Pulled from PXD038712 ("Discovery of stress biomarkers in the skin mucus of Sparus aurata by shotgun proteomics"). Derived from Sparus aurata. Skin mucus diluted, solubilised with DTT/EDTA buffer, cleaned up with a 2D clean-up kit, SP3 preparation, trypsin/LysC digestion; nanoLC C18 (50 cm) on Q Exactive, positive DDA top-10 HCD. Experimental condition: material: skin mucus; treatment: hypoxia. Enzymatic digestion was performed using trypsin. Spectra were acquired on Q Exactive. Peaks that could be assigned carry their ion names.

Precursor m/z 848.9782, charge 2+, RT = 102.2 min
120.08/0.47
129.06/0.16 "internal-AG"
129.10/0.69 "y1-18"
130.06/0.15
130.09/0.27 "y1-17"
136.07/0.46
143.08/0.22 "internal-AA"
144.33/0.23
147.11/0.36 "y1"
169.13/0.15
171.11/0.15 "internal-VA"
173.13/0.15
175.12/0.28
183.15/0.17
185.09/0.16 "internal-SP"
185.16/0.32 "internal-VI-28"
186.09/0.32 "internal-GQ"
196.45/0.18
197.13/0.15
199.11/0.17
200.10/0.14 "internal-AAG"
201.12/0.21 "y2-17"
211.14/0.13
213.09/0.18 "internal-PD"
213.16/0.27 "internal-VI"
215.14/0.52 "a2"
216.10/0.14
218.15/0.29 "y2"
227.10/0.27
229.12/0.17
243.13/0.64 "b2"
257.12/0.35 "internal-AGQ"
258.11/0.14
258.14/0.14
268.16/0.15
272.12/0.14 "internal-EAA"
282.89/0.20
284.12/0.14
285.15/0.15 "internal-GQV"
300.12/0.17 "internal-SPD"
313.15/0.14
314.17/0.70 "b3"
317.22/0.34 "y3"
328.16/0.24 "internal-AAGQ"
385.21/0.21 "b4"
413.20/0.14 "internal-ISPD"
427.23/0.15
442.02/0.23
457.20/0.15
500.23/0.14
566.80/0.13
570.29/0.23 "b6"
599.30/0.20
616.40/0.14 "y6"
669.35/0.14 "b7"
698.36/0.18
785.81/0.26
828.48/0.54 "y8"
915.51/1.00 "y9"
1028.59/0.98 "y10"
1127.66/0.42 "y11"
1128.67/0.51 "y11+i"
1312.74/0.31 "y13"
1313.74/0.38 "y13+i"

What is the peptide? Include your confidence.
LEAAGQVISPDSLVVAK (near certain)

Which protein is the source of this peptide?
Poly (ADP-ribose) polymerase family, member 12a (PARP12, A0A671YKI1), residues 57 to 73.

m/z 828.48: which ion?
The ion observed at m/z 828.48 is y8. It represents the last 8 residues (PDSLVVAK), charge 1+.

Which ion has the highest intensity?
You are looking at y9 at m/z 915.51, which corresponds to the last 9 residues (SPDSLVVAK), charge 1+.